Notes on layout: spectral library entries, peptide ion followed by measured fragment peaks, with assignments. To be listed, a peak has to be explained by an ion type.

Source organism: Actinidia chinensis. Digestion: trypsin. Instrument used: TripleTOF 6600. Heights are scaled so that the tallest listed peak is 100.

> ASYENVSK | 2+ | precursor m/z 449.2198
pico 131.0791 intens. 17 [a2] | pico 136.0742 intens. 17 [Y immonium] |
pico 234.1428 intens. 17 [y2] | pico 447.2616 intens. 50 [y4] |
pico 576.2978 intens. 50 [y5] | pico 739.3602 intens. 100 [y6] |
pico 826.3839 intens. 41 [y7]
Match confidence: 99%